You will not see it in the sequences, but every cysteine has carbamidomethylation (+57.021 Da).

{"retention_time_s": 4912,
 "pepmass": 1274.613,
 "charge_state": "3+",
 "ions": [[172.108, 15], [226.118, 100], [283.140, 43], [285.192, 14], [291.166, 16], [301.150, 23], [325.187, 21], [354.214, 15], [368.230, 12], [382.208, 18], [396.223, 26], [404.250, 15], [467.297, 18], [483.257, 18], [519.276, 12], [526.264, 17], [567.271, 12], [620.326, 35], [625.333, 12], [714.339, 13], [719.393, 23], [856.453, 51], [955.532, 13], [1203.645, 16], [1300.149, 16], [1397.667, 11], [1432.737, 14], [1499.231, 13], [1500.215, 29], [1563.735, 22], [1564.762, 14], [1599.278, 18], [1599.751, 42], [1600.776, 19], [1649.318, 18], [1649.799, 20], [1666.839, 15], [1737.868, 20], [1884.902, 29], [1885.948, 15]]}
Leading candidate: [Carbamyl]-SLGPQVAEGENVFGVCHIFASFNDTFVHVTDLSGK [0.90]
Mods: carbamylation on the N-terminus
Monoisotopic mass: 3820.8155 Da
Backbone bonds with an ion: 16 of 34
Protein: Small ribosomal subunit protein uS11 (RPS14, P62263)
Protein positions: 16-50
Order not fixed by the main ion series: S1-G3, P4-Q5, G9-I18, S21-D24, T25-F26, S33-K35
Assigned peaks:
291.17,y3 +SGK
404.25,y4 +L
519.28,y5 +D
620.33,y6 +T
719.39,y7 +V
856.45,y8 +H
955.53,y9 +V
1203.65,y11 +TF
1666.84,y15
1737.87,y16 +A
1884.90,y17 +F
1499.23,y27++
1563.74,y28++ +E
1599.28,y29++ +A
301.15,b3 +[Carbamyl]-SLG
526.26,b5 +PQ
625.33,b6 +V
1649.80,y15-NH3
1397.67,y25-NH3++
226.12,b2-H2O
283.14,b3-H2O
325.19,int PQV
382.21,int GPQV
396.22,int LGPQ

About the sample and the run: In terms of species, the sample is from Homo sapiens. Recorded for this sample: clinical group: histologically normal; time: adult; material: monocytes; extract: basic reversed-phase peptide fractionation; method: basic reversed-phase fractionation, LTQ Orbitrap Elite; fraction: 05. Spectra were acquired by HCD fragmentation.